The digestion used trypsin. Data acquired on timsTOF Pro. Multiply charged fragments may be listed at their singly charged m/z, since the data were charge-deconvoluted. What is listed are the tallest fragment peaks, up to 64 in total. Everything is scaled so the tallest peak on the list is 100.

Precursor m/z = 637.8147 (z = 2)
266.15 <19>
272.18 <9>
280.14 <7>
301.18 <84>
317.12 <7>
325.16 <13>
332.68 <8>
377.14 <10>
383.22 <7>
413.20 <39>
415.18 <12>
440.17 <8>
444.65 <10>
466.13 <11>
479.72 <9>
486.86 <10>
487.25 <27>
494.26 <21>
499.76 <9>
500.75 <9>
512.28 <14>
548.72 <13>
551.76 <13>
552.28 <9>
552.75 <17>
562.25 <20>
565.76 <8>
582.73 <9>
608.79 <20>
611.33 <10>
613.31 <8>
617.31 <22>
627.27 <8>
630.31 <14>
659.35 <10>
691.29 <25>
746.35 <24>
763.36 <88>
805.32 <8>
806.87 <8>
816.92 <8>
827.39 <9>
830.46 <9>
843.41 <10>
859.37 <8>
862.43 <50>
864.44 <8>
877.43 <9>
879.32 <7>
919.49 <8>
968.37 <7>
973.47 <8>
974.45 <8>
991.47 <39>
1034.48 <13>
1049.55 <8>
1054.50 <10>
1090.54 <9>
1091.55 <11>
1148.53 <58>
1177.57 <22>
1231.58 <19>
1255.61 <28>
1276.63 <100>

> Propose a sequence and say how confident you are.
PSVEVFEGEPGK, 0.99

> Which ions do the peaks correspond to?
763.36 (y7); 301.18 (y3); 862.43 (y8); 413.20 (b4); 991.47 (y9); 487.25 (y5); 746.35 (y7-NH3); 1177.57 (y11); 494.26 (b5-H2O); 266.15 (b3-H2O); 512.28 (b5); 659.35 (b6); 1090.54 (y10); 827.39 (b8-H2O); 974.45 (b9); 973.47 (y9-H2O)

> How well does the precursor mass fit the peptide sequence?
Since the calculated m/z is 637.8168, the error works out to -3.3 ppm.